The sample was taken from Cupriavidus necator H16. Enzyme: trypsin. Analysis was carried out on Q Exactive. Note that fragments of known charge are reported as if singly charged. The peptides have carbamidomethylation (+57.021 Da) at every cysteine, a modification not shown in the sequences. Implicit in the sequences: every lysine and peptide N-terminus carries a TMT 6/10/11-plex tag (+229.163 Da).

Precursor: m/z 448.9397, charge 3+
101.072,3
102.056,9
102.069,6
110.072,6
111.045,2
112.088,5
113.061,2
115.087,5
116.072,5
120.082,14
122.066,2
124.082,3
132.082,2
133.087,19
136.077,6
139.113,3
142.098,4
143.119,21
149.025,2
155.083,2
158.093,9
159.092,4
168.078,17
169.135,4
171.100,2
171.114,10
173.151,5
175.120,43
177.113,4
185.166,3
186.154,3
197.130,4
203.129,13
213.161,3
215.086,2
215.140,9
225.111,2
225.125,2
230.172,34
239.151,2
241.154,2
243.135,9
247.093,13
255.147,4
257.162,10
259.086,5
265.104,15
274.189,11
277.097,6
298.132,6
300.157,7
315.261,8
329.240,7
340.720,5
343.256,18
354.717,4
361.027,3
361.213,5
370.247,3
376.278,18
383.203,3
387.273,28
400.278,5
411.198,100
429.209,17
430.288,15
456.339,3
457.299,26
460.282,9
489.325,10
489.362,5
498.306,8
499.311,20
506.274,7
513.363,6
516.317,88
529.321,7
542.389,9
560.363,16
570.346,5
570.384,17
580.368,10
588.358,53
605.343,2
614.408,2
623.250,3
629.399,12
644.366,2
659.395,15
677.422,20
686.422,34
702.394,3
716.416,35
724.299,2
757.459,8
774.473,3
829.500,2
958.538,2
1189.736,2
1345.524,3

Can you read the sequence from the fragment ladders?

Precursor record: m/z 448.9397 | charge 3+ | neutral mass 1343.797 Da.

y series, C-terminal residue first, counted from water plus a proton (19.018):
y1 175.120: +156.102 = R
y2 274.189: +99.069 = V
y3 387.273: +113.084 = L/I
y4 516.317: +129.044 = E
y5 629.399: +113.082 = L/I
y6 686.422: +57.023 = G
y7 757.459: +71.037 = A
The gap from the last y ion to the whole peptide (MH+) is 587.35, which corresponds to residues not identified by this step

b ions read from the N-terminal end; the starting point is a proton (1.007):
b1 343.256: +342.249 = L/I with the terminal +229.16
b2 430.288: +87.032 = S
b4 588.358: +158.070 = a gap (could be A + S, or G + T, in either order)
b5 659.395: +71.037 = A
b6 716.416: +57.021 = G
b7 829.500: +113.084 = L/I
b8 958.538: +129.038 = E
The gap from the last b ion to the whole peptide (MH+, less water) is 368.26, which corresponds to residues not identified by this step

Putting the steps together: LS<158.070>AGLELVR. This is not a full sequence. L is written for L/I.

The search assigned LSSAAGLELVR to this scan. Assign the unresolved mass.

The gap of 158.070 is SA, calculated 158.069.
The whole peptide comes to 1343.798 Da, against 1343.797 measured.

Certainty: 0.99
Fragment annotation:
- 175.12: y1
- 274.19: y2
- 387.27: y3
- 516.32: y4
- 629.40: y5
- 686.42: y6
- 757.46: y7
- 343.26: b1
- 430.29: b2
- 588.36: b4
- 659.40: b5
- 716.42: b6
- 829.50: b7
- 958.54: b8
- 158.09: y1-NH3
- 257.16: y2-NH3
- 370.25: y3-NH3
- 498.31: y4-H2O
- 499.31: b3-H2O
- 570.35: b4-H2O
- 315.26: a1
- 489.33: a3
- 560.36: a4
- 143.12: int GL-CO
- 171.11: int GL
- 185.17: int LV-CO
- 213.16: int LV
- 215.14: int LE-CO
- 225.13: int LE-H2O
- 243.14: int LE
- 300.16: int GLE
- 102.06: imm. E
- 112.09: imm. R-NH3
- 230.17: cleaved tag